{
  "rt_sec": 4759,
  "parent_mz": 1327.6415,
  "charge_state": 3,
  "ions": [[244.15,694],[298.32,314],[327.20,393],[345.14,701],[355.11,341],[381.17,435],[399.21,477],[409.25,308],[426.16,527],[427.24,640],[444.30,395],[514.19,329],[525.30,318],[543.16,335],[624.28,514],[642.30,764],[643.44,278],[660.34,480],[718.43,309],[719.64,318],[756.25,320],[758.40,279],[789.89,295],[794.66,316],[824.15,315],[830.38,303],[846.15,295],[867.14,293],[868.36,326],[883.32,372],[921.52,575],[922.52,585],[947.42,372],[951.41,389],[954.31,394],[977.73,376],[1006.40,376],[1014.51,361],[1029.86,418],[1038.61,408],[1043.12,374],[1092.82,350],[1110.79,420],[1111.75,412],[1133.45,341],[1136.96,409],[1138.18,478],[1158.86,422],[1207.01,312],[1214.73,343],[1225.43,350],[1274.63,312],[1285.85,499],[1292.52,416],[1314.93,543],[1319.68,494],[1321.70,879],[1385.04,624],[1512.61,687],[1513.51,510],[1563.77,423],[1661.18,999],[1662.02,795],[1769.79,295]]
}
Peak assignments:
mz,ion
244.15,b2
345.14,b3
444.30,b4
660.34,b6
758.40,y20^3
846.15,b17-H2O^2
947.42,y8
1136.96,y20^2
1158.86,b23-H2O^2
1385.04,y25^2
1512.61,y28^2
1661.18,y31^2
1769.79,y33^2
Putative IDs: {"QDTVSEPVTPASLAALQSDVQPVGHDYVEEVRN[Deamidated]DEGK": "50%", "QDTVSEPVTPASLAALQSDVQPVGHDYVEEVRNDEGK with an M+1 precursor": "10%", "QDTVSEPVTPASLAALQ[Deamidated]SDVQPVGHDYVEEVRNDEGK": "5%", "QDTVSEPVTPASLAALQSDVQPVGHDYVEEVR[Deamidated]NDEGK": "5%"}
Neutral mass: 3979.903 Da

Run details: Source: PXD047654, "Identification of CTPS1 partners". Sample from Homo sapiens. Sample details: strain: HEK293T; material: cells; extract: GFP-Trap immunoprecipitate, on-bead tryptic digest. Digest: trypsin. The measurements used Orbitrap Fusion as the mass spectrometer and HCD for fragmentation. Expect fragment mass errors of up to 0.5 m/z.